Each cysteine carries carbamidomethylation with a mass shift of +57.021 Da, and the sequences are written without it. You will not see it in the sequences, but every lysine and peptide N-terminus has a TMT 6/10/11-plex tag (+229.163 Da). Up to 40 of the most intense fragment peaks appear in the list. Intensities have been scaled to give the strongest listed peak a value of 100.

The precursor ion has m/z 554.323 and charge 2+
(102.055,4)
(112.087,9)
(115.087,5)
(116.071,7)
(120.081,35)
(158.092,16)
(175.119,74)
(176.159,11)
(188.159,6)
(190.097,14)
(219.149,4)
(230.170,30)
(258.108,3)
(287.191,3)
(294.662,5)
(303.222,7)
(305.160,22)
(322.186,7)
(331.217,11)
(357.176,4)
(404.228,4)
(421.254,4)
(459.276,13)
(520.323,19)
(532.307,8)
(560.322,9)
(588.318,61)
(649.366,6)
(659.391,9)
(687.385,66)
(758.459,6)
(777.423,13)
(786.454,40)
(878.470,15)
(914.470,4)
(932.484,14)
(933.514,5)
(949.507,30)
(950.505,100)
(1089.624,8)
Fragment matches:
  102.06 Imm-E
  112.09 Imm-R-NH3
  120.08 Imm-F
  158.09 y1-NH3
  175.12 y1
  230.17 whole tag
  258.11 internal-QE
  303.22 a1
  305.16 y2-NH3
  322.19 y2
  331.22 b1
  357.18 internal-QEV
  404.23 y3-NH3
  421.25 y3
  459.28 b2
  520.32 y4
  560.32 a3
  588.32 b3
  649.37 y5
  659.39 a4
  687.39 b4
  758.46 a5
  777.42 y6
  786.45 b5
  933.51 b6
Candidate sequences:
1. TQEVVFR - 99%
Modified residues: only the fixed ones
Calculated mass: 1106.6287 Da
Bond coverage: 6 of 6
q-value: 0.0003
Protein match: Triosephosphate isomerase (NEMVEDRAFT_v1g166299, A7S4D2)
Protein's organism: Nematostella vectensis
Precursor neutral mass: 1106.631 Da
Stretches of unproven order: none

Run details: Species: Nematostella vectensis. Conditions of this sample: material: decellularized mesoglea (extracellular matrix). Protease: trypsin. The instrument in this experiment was Q Exactive.